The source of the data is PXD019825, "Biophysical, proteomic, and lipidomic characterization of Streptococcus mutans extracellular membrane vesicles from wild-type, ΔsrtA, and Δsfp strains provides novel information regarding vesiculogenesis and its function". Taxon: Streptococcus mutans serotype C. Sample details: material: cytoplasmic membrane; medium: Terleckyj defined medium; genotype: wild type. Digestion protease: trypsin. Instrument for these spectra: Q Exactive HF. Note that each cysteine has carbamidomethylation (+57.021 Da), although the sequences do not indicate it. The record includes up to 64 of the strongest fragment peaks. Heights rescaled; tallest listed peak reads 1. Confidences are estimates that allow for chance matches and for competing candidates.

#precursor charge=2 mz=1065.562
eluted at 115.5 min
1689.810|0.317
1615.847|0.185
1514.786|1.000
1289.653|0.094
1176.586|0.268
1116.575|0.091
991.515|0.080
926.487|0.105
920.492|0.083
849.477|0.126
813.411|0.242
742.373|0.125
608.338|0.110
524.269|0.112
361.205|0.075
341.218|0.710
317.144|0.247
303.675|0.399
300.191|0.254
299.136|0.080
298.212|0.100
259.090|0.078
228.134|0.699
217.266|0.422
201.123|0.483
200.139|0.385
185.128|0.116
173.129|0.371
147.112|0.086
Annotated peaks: 147.112: y1 +K, 361.205: y3 +VD, 524.269: y4 +Y, 742.373: y6 +FA, 813.411: y7 +A, 926.487: y8 +L, 1176.586: y10 +SY, 1289.653: y11 +I, 1514.786: y14 +PGA, 1615.847: y15 +T, 201.123: b2 +SI, 300.191: b3 +V, 173.129: a2, 185.128: int(AI), 299.136: int(SQT-H2O), 317.144: int(SQT)
Proposed sequence: SIVSQTPGAISYLAFAYVDK (prob. 99%)
Formula: C99H152N22O30
Share of listed intensity explained: 52%
Bonds covered: 12 of 19
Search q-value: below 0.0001
Source protein: Phosphate-binding protein (IGS65_002585, A0AAX1K3K2)
Protein positions: 187-206